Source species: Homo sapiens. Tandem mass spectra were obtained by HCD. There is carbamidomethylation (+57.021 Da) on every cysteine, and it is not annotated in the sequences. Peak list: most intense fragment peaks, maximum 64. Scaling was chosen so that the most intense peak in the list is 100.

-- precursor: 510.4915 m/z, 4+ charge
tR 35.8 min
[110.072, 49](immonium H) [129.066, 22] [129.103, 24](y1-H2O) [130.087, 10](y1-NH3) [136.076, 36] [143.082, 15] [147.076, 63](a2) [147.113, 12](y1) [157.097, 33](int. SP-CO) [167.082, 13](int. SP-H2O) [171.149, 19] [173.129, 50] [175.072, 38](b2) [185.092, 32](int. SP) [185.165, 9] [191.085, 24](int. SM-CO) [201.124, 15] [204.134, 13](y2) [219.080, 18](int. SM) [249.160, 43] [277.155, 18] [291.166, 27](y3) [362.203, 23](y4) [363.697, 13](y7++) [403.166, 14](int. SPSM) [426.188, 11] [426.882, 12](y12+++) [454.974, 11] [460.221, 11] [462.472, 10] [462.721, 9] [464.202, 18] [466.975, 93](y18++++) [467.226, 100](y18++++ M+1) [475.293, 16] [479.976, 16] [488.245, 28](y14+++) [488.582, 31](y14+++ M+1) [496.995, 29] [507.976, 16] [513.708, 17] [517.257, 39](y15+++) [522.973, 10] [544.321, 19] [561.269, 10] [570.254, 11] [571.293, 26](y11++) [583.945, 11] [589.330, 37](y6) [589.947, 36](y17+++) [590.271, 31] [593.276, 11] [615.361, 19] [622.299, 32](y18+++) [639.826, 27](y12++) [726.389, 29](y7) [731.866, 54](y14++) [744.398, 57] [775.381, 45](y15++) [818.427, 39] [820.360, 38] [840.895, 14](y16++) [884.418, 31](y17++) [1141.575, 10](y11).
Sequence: SSPSMSPSHGMNIHNLASGK (almost certain, 99%)
Mass error: +0.4 ppm
Share of listed intensity explained: 62%
Measured neutral mass: 2037.937 Da
Stretches of unproven order: P7-S8, G10-I13, N15-L16